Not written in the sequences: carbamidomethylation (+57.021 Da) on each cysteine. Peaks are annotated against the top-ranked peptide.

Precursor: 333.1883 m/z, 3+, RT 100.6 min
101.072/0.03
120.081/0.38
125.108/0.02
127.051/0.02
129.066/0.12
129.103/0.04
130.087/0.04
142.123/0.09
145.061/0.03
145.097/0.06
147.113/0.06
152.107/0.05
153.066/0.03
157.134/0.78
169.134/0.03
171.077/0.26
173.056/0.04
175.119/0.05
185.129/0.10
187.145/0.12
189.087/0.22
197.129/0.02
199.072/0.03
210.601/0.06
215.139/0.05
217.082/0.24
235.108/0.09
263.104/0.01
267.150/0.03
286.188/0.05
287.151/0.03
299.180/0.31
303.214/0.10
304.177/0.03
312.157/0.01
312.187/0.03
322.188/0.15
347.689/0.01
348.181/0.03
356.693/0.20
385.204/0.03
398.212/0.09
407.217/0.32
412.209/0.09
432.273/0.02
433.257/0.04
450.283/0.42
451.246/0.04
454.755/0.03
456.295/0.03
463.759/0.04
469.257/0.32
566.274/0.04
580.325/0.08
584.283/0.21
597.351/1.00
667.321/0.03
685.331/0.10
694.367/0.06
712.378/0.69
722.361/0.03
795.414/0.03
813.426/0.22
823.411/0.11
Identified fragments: imm F = 120.081, y1-H2O = 129.103, y1-NH3 = 130.087, y1 = 147.113, a2 = 157.134, b2 = 185.129, internal-LT-CO = 187.145, internal-TD-CO = 189.087, internal-LT-H2O = 197.129, internal-TD-H2O = 199.072, internal-LT = 215.139, internal-TD = 217.082, internal-DF-CO = 235.108, internal-DF = 263.104, y2-NH3 = 286.188, y4^2 = 299.180, y2 = 303.214, internal-FR = 304.177, y5-H2O^2 = 347.689, y5-NH3^2 = 348.181, y5^2 = 356.693, y6-H2O^2 = 398.212, y6^2 = 407.217, y3-H2O = 432.273, y3-NH3 = 433.257, y3 = 450.283, internal-FFR = 451.246, y7-H2O^2 = 454.755, y7^2 = 463.759, internal-DFFR = 566.274, y4-NH3 = 580.325, y4 = 597.351, y5-H2O = 694.367, y5 = 712.378, y6-H2O = 795.414, y6 = 813.426
Likeliest peptide: ALTDFFRK, high, 99%
Modifications: none; Formula: C47H72N12O12; Calculated monoisotopic mass: 996.5393 Da; Explained intensity: 74%; Cleavages seen: 7 of 7; Protein match: Grancalcin (GCA, P28676); Protein positions: 187-194; Stretches of unproven order: none

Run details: Species: Homo sapiens. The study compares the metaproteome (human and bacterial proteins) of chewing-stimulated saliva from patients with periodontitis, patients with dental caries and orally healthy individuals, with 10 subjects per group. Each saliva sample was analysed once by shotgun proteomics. Sample details: material: stimulated saliva; extract: LysC and trypsin digest; method: nano-LC C18 reversed phase, Q Exactive HF, top12 DDA HCD. Protein digestion was performed with trypsin. The fragments were produced by HCD.